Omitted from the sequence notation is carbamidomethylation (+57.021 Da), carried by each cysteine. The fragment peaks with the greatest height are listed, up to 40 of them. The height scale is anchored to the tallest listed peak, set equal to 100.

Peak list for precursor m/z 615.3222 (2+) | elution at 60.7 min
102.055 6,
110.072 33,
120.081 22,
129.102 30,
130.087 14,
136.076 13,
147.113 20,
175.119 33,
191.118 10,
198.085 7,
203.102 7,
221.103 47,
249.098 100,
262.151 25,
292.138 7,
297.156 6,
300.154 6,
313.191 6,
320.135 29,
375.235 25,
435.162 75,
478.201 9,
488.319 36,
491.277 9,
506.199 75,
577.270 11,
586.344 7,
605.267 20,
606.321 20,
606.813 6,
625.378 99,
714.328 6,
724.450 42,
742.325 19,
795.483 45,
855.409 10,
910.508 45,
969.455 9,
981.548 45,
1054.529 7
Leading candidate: [Gln->pyro-Glu]-QHADAVHLISR
Match probability: 99%
Molecular formula: C53H84N18O16
Monoisotopic mass: 1228.6313 Da
Mass error: -1.2 ppm
Cleavages seen: 9 of 10
Protein: Disintegrin and metalloproteinase domain-containing protein 23 (Adam23, Q9R1V7)
Residues: 378-388
Organism: Mus musculus
Residues the ladder does not order: Q1-H2
Explained peaks:
110.072,immonium H
175.119,y1
221.103,a2
249.098,b2
262.151,y2
292.138,a3
313.191,y5^2+
320.135,b3
375.235,y3
435.162,b4
478.201,a5
488.319,y4
491.277,y9^2+
506.199,b5
577.270,a6
605.267,b6
606.321,p-H2O^2+
606.813,p-NH3^2+
625.378,y5
714.328,a7
724.450,y6
742.325,b7
795.483,y7
855.409,b8
910.508,y8
981.548,y9

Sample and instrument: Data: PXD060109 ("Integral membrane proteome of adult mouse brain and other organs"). Material from Mus musculus was analysed. Experimental condition: genotype: wild type; material: forebrain; extract: integral membrane fraction (carbonate-extracted); time: adult. For digestion, trypsin was used.